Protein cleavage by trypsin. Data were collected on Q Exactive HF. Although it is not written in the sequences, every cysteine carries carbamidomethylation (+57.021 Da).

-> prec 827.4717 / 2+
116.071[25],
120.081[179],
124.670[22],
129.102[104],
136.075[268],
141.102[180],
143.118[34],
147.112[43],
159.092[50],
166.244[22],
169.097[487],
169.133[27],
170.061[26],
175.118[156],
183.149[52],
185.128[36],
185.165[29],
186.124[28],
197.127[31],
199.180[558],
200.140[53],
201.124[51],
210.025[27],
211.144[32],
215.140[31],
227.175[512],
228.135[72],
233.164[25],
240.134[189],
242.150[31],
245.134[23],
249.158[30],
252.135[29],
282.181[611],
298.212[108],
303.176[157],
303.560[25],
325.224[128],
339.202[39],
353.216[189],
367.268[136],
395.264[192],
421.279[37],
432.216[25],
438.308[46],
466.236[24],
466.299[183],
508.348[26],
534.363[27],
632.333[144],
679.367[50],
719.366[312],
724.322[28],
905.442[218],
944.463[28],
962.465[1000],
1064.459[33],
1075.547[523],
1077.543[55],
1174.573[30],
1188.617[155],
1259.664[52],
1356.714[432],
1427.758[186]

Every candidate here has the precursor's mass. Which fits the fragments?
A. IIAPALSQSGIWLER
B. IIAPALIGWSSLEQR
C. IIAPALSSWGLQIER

The answer is B. Totals of matched b and y ions: 10 for A, 16 for B and 10 for C.

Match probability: 99%
Explained peaks: int. AP-CO at 141.102, W immonium at 159.092, int. AP at 169.097, y(1) at 175.118, int. IA at 185.128, a(2) at 199.180, int. SL at 201.124, b(2) at 227.175, int. APA at 240.134, int. IAP at 282.181, b(3) at 298.212, y(2) at 303.176, int. IAPA at 353.216, a(4) at 367.268, b(4) at 395.264, y(3) at 432.216, a(5) at 438.308, b(5) at 466.299, y(5) at 632.333, y(6) at 719.366, y(7) at 905.442, y(8)-H2O at 944.463, y(8) at 962.465, y(9) at 1075.547, y(10) at 1188.617, y(11) at 1259.664, y(12) at 1356.714, y(13) at 1427.758